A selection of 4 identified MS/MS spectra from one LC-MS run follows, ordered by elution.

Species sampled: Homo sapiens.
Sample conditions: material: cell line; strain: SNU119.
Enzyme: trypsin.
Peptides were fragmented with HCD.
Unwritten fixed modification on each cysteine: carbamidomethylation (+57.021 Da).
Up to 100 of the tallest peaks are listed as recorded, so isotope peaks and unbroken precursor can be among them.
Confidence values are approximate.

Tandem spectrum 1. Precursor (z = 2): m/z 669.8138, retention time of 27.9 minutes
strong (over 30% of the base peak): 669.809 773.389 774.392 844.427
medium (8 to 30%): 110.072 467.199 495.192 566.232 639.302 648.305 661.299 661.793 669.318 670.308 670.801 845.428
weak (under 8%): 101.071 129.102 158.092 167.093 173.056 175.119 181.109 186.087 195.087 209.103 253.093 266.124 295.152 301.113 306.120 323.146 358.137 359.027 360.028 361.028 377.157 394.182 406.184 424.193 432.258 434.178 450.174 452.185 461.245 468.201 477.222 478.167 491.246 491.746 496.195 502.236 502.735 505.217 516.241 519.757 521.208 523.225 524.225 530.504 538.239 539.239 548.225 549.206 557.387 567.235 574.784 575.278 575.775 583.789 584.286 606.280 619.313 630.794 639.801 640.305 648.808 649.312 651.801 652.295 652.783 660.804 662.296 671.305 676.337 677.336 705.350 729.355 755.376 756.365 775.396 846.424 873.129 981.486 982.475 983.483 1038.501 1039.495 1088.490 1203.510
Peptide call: [+43.0058]-EQGHAPGGTSQAR
ID confidence: 0.99
Chemical formula: C52H83N21O21; From protein: Insulin-like growth factor 2 mRNA-binding protein 2 (IGF2BP2, Q9Y6M1)
Labelled peaks:
773.389  y8
669.809  prec++
774.392  y8 isotope
844.427  y9
670.308  prec++ isotope
495.192  b4
566.232  b5
110.072  H immonium
845.428  y9 isotope
467.199  a4
661.299  prec-NH3++
491.246  y10++
209.103  int(HA)
575.278  y12-NH3++
1038.501  y11
478.167  b4-NH3
496.195  b4 isotope
175.119  y1
676.337  y7
583.789  y12++
567.235  b5 isotope
775.396  y8 2nd isotope
266.124  int(GHA)
519.757  y11++
167.093  int(GH-CO)
574.784  y12-H2O++
491.746  y10++ isotope
981.486  y10
394.182  int(QGHA)
549.206  b5-NH3
756.365  y8-NH3
173.056  b1
660.804  prec-H2O++
584.286  y12++ isotope
195.087  int(GH)
538.239  a5
468.201  a4 isotope
101.071  Q immonium
575.775  y12-NH3++ isotope
323.146  int(QGH)
755.376  y8-H2O
358.137  b3
181.109  int(HA-CO)
619.313  y6
461.245  y4
539.239  a5 isotope
846.424  y9 2nd isotope
301.113  b2
186.087  int(QG)
158.092  y1-NH3
677.336  y7 isotope
548.225  b5-H2O

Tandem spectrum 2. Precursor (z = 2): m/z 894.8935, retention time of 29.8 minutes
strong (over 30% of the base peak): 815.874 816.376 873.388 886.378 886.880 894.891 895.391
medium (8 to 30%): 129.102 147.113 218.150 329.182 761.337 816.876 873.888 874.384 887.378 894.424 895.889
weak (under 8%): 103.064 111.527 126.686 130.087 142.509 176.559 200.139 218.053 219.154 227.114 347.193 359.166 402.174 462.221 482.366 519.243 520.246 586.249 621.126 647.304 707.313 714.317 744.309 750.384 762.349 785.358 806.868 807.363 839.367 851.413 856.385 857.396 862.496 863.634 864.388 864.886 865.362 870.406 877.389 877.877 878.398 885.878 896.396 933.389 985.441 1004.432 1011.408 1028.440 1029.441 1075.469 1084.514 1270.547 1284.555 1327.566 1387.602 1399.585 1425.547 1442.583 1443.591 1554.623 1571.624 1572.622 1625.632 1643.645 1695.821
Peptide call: [+43.0058]-DSRPSQAAGDNQGDEAK
ID confidence: 0.99
Chemical formula: C68H109N25O32; From protein: Thyroid hormone receptor-associated protein 3 (THRAP3, Q9Y2W1)
Labelled peaks:
894.891  prec++
895.391  prec++ isotope
815.874  y16++
816.376  y16++ isotope
886.378  prec-NH3++
886.880  prec-NH3++ isotope
895.889  prec++ 2nd isotope
887.378  prec-NH3++ 2nd isotope
218.150  y2
816.876  y16++ 2nd isotope
761.337  y7
129.102  y1-H2O
147.113  y1
329.182  y3-H2O
347.193  y3
1028.440  b10
856.385  b8
130.087  y1-NH3
402.174  b3
519.243  y5
896.396  prec++ 3rd isotope
807.363  y16-NH3++
1029.441  b10 isotope
1571.624  b15
1270.547  b12
785.358  b7
1387.602  y14
1442.583  b14
462.221  y4
1004.432  y10
885.878  prec-H2O++
1625.632  b16-NH3
200.139  y2-H2O
1011.408  b10-NH3
933.389  y9
839.367  b8-NH3
1554.623  b15-NH3
1425.547  b14-NH3
1443.591  b14 isotope
1075.469  y11
806.868  y16-H2O++
586.249  b5
647.304  y6
714.317  b6
1572.622  b15 isotope
520.246  y5 isotope
1327.566  b13
219.154  y2 isotope
744.309  y7-NH3

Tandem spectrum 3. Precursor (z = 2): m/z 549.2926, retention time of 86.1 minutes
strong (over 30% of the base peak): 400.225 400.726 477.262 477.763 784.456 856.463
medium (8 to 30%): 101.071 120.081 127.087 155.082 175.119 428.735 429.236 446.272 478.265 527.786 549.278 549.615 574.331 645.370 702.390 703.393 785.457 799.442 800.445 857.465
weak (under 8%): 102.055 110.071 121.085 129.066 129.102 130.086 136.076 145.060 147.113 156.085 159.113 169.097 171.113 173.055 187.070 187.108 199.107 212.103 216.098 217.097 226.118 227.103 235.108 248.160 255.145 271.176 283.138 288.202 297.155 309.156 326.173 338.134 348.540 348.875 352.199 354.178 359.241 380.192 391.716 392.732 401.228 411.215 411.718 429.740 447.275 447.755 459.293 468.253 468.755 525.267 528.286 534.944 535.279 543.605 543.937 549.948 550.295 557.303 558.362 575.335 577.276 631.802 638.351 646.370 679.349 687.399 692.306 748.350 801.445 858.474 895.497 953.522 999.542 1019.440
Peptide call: [+43.0058]-TPGPGAQSALR
ID confidence: 0.99
Chemical formula: C45H76N16O16; From protein: Small ribosomal subunit protein uS11 (RPS14, P62263)
Labelled peaks:
400.225  y8++
477.262  y10++
477.763  y10++ isotope
856.463  y9
400.726  y8++ isotope
799.442  y8
428.735  y9++
702.390  y7
155.082  int(PG)
101.071  Q immonium
857.465  y9 isotope
574.331  y5
478.265  y10++ 2nd isotope
645.370  y6
127.087  int(PG-CO)
446.272  y4
800.445  y8 isotope
175.119  y1
429.236  y9++ isotope
703.393  y7 isotope
401.228  y8++ 2nd isotope
575.335  y5 isotope
646.370  y6 isotope
380.192  int(PGPGA)
858.474  y9 2nd isotope
212.103  int(GPG)
953.522  y10
309.156  int(PGPG)
216.098  int(QS)
468.253  y10-H2O++
226.118  int(PGA)
283.138  int(GPGA)
359.241  y3
447.275  y4 isotope
429.740  y9++ 2nd isotope
288.202  y2
801.445  y8 2nd isotope
557.303  y5-NH3
145.060  b1
156.085  int(PG) isotope
468.755  y10-H2O++ isotope
391.716  y8-NH3++
271.176  y2-NH3
129.066  int(GA)
354.178  int(PGAQ)

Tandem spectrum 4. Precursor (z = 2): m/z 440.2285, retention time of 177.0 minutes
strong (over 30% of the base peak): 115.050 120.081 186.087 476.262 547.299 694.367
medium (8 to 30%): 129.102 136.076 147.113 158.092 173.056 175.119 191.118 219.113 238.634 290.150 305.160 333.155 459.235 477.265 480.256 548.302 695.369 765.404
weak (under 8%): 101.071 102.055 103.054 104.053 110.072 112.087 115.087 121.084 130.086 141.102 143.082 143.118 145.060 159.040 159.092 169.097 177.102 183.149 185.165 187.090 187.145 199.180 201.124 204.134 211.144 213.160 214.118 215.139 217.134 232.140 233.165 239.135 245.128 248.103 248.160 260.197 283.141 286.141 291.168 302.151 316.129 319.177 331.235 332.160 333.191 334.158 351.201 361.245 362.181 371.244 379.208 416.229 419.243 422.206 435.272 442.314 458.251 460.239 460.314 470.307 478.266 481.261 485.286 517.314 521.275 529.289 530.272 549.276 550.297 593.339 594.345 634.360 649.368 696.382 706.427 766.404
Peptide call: [+43.0058]-AAFAPFGR
ID confidence: 0.99
Chemical formula: C41H58N12O10; From protein: Cytotoxic granule associated RNA binding protein TIA1 (TIA1, P31483)
Labelled peaks:
476.262  y4
120.081  F immonium
547.299  y5
115.050  b1
186.087  b2
694.367  y6
238.634  y4++
477.265  y4 isotope
765.404  y7
333.155  b3
175.119  y1
548.302  y5 isotope
191.118  int(AF-CO)
695.369  y6 isotope
219.113  int(AF)
459.235  y4-NH3
305.160  a3
290.150  int(AFA)
158.092  a2
245.128  int(PF)
379.208  y3
217.134  int(PF-CO)
766.404  y7 isotope
121.084  F immonium isotope
169.097  int(AP)
239.135  y4++ isotope
232.140  y2
458.251  y4-H2O
362.181  y3-NH3
187.090  b2 isotope
141.102  int(AP-CO)
478.266  y4 2nd isotope
530.272  y5-NH3
334.158  b3 isotope
112.087  R-NH3 immonium
460.239  y4-NH3 isotope
302.151  int(PFG)